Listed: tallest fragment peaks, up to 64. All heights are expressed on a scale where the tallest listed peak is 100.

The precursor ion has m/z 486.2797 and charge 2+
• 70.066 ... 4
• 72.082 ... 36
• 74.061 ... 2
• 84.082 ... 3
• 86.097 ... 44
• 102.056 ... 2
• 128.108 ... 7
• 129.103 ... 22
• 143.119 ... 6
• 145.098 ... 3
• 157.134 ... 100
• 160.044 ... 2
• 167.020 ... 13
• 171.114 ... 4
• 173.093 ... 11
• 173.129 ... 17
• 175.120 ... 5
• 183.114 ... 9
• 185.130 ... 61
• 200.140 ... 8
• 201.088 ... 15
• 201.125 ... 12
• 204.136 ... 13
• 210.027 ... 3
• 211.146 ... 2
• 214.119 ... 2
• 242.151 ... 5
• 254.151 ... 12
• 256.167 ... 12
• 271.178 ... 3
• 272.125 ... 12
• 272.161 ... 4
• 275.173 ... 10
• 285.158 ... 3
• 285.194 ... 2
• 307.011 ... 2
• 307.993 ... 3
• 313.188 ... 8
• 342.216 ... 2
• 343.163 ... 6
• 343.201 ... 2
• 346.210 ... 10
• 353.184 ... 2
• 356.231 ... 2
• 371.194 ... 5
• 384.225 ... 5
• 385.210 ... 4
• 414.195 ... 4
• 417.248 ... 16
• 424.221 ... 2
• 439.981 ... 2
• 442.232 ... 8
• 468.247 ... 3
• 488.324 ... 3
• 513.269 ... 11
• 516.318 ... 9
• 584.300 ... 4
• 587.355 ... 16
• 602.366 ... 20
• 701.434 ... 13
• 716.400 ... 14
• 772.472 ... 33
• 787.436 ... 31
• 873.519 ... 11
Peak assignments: 72.082 -> imm V | 84.082 -> imm K-NH3 | 86.097 -> imm L/I | 102.056 -> imm E | 143.119 -> AV-CO internal | 157.134 -> a2 | 171.114 -> AV internal | 173.093 -> AE-CO internal | 185.130 -> b2 | 200.140 -> AK internal | 201.088 -> AE internal | 204.136 -> y2 | 214.119 -> AAA internal | 242.151 -> AVA internal | 256.167 -> b3 | 271.178 -> AAK internal | 272.125 -> AEA internal | 275.173 -> y3 | 313.188 -> AVAA internal | 342.216 -> AAAK internal | 346.210 -> y4 | 371.194 -> AEAV internal | 385.210 -> b4 | 417.248 -> y5 | 516.318 -> y6 | 587.355 -> y7 | 716.400 -> y8 | 787.436 -> y9
Leading candidate: ALAEAVAAAKG
ID confidence: 0.99
Formula: C42H74N12O14
Error: +0.1 ppm
Intensity explained: 64%
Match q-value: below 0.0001
Observed mass: 970.545 Da
Order not shown by the fragments: A1-L2, K10-G11

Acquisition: Protein cleavage by trypsin. The instrument was Q Exactive.